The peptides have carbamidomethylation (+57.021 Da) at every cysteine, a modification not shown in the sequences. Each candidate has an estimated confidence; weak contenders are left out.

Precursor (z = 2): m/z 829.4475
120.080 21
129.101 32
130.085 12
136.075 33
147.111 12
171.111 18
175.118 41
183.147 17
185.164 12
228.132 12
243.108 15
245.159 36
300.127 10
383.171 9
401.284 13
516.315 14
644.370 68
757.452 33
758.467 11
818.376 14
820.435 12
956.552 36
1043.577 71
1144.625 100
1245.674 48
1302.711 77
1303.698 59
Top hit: IGGQGTTSQAIQDIIR (99%)
Mods: none | Molecular formula: C69H120N22O25 | Monoisotopic mass: 1656.8795 Da | Precursor error: +0.6 ppm | Share of listed intensity explained: 59% | Cleavages seen: 11 of 15 | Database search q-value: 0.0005 | Measured neutral mass: 1656.880 Da
Identified fragments:
- 175.118: y1
- 401.284: y3
- 516.315: y4
- 644.370: y5
- 757.452: y6
- 956.552: y8
- 1043.577: y9
- 1144.625: y10
- 1245.674: y11
- 171.111: b2
- 228.132: b3
- 820.435: p-H2O^2
- 243.108: GGQ internal
- 300.127: GGQG internal

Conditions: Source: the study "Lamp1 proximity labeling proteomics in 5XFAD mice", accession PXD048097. The sample under study is from Mus musculus. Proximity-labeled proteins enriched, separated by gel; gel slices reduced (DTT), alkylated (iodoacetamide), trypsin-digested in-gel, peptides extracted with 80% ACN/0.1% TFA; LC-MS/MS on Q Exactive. Cleaved with trypsin. The fragmentation method was HCD, and the measurements were made on Q Exactive.